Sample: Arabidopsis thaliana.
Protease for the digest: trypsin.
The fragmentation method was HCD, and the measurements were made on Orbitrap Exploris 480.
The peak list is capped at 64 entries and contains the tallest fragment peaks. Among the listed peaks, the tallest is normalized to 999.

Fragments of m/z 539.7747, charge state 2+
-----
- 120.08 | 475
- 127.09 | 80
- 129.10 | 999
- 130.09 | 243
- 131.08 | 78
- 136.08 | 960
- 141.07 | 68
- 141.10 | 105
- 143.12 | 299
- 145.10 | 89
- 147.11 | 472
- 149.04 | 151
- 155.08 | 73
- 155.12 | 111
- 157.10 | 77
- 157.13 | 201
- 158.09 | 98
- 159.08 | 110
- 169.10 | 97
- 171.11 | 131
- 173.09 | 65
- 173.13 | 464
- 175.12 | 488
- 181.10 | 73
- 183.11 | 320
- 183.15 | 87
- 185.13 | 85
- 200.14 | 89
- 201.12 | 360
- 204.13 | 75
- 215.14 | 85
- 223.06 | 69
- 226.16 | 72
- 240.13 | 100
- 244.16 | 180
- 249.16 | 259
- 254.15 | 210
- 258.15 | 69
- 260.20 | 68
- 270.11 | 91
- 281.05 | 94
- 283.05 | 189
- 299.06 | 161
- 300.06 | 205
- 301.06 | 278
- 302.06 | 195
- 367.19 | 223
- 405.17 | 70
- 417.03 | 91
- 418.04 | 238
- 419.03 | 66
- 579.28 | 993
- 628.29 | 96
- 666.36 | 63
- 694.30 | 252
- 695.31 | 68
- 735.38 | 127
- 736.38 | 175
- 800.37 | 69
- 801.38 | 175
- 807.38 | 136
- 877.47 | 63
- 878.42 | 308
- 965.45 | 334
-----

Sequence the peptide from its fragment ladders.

Converting the precursor at m/z 539.7747 (2+) to neutral mass gives 1077.535 Da.

y-ion ladder, read starting at the C-terminus, from H2O plus a proton (19.018):
y1 147.11: +128.09 = K
y3 367.19: +220.08 = a gap that could be G + Y
y5 579.28: +212.09 = a gap that could be D + P
y6 694.30: +115.02 = D
y7 807.38: +113.08 = L/I
y8 878.42: +71.04 = A
y9 965.45: +87.03 = S
MH+ minus the last y ion: 113.09 = L/I

Together the steps give LSALD[212.09 Da][220.08 Da]K, with each open stretch written as its mass. L is written for L/I.

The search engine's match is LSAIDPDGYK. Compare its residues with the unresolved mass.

The gap of 212.09 is PD, calculated 212.080.
The gap of 220.08 is GY, calculated 220.085.
The peptide's calculated mass is 1077.534 Da.

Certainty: 99%
Peaks accounted for:
y1-H2O: 129.10
y1-NH3: 130.09
internal-SA-CO: 131.08
Y immonium: 136.08
internal-SA-H2O: 141.07
y1: 147.11
internal-AI-CO: 157.13
internal-SA: 159.08
a2: 173.13
b2-H2O: 183.11
internal-AI: 185.13
b2: 201.12
a3: 244.16
b3-H2O: 254.15
internal-PDG: 270.11
y3: 367.19
y5: 579.28
y6: 694.30
y7: 807.38
y8: 878.42
y9: 965.45